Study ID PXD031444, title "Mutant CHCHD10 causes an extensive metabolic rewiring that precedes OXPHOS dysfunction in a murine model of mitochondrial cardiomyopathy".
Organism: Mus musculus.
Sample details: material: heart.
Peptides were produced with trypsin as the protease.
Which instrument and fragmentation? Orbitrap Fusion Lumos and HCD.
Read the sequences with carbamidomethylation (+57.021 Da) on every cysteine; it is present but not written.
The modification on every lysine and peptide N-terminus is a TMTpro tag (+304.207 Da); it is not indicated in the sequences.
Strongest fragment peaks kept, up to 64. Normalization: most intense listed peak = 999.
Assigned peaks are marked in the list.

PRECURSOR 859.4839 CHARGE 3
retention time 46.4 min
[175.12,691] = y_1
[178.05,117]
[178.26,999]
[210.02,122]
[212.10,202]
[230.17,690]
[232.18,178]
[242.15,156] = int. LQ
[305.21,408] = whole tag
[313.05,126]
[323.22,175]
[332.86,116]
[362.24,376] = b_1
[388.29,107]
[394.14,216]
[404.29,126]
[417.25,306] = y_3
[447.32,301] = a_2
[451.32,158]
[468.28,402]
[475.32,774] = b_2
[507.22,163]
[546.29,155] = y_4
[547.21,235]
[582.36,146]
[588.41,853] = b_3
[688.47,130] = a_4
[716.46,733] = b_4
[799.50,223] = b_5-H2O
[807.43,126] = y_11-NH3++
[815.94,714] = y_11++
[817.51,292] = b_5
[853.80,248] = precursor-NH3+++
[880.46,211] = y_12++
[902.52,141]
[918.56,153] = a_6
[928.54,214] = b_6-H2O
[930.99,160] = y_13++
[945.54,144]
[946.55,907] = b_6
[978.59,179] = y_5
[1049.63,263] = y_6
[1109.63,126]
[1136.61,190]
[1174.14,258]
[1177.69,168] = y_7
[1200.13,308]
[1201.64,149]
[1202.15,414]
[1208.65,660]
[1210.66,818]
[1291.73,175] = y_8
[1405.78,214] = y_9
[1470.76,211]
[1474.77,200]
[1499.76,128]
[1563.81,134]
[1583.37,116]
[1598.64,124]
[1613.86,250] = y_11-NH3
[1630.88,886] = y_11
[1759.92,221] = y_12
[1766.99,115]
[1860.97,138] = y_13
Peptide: GLLQTEPQNNQAKELER
Reliability: 0.99
Not ruled out: none
Modified residues: only the fixed ones
Theoretical neutral mass: 2575.4215 Da
Error: +3.2 ppm
Share of listed intensity explained: 56%
Bond coverage: 14 of 16
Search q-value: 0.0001
Order taken from the database: P7-Q8, L15-E16